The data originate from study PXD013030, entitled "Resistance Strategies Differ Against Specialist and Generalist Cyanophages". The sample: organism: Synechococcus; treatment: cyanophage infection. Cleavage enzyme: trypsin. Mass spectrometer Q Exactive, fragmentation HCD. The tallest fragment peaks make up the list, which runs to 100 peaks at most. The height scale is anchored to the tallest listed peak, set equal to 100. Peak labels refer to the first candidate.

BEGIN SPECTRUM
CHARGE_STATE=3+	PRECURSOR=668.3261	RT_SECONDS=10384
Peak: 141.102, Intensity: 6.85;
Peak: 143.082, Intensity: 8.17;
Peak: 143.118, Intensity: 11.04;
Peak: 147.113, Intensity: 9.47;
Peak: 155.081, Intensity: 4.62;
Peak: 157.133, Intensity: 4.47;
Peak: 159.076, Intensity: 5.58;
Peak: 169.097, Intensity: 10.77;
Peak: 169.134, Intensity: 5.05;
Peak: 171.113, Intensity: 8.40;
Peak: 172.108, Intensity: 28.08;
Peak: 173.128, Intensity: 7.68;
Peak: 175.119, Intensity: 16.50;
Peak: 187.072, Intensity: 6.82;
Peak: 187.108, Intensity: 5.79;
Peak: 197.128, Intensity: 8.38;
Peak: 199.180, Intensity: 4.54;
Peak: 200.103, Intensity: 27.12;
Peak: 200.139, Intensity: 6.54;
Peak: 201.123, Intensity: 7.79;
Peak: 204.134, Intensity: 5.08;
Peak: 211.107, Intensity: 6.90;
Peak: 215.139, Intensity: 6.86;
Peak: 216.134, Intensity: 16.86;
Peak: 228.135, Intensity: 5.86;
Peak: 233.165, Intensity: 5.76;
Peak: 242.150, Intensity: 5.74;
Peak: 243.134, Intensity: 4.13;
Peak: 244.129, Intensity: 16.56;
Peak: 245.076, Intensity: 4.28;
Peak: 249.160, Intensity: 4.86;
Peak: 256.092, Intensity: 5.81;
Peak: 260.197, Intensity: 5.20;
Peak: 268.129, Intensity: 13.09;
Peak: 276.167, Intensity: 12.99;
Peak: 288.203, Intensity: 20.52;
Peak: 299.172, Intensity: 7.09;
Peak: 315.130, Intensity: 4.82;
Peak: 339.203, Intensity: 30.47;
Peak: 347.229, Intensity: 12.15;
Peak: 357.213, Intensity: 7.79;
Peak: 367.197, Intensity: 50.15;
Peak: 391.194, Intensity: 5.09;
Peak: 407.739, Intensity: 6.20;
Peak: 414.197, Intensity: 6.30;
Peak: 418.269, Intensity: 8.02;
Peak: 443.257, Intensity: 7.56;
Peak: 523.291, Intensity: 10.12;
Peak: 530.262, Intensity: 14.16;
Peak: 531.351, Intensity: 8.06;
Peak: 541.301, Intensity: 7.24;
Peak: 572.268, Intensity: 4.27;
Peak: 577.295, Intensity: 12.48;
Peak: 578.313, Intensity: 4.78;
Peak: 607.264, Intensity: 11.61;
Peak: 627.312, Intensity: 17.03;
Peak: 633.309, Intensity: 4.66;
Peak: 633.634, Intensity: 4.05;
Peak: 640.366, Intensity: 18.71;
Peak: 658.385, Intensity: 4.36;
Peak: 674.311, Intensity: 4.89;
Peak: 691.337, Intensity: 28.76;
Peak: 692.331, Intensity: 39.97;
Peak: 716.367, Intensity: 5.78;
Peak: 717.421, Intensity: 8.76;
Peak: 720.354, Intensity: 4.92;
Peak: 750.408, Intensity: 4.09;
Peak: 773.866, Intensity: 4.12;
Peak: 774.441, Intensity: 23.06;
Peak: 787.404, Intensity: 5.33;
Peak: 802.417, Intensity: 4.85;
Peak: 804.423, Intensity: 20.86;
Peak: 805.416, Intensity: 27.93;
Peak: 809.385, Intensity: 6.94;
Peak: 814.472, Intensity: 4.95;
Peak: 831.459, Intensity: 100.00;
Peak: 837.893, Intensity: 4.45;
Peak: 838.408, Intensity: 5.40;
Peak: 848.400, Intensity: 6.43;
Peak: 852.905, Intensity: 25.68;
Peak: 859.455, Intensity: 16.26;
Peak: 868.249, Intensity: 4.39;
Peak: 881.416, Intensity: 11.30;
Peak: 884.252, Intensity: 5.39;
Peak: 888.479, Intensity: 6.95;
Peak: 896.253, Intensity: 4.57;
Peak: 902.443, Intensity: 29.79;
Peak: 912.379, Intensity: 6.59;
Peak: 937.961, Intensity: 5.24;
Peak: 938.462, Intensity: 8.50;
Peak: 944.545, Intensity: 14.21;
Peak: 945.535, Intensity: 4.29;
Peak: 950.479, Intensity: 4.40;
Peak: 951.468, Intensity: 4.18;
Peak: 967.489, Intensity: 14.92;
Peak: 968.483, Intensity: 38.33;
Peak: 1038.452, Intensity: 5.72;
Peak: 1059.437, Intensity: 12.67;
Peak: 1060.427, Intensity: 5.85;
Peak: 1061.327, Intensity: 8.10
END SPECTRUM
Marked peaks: y1 +K = 147.11, y2 +L = 260.20, y3 +S = 347.23, y4 +A = 418.27, y5 +L = 531.35, y7 +GE = 717.42, y8 +G = 774.44, y9 +G = 831.46, y10 +I = 944.55, y16^2+ = 773.87, y17^2+ +A = 809.39, y18^2+ +S = 852.91, y19^2+ +V = 902.44, y20^2+ +A = 937.96, b2 +KA = 200.14, b10 = 912.38, b11 +F = 1059.44, y4-17^2+ = 201.12, b3-18^2+ = 141.10, internal IGG = 228.14, y20^2+ isotope = 938.46
First choice: KAVSADSSGAFIGGGELASLK with a calcium ion in place of two protons (+37.947 Da) (unlocalised) (0.90)
Precursor neutral mass: 2001.956 Da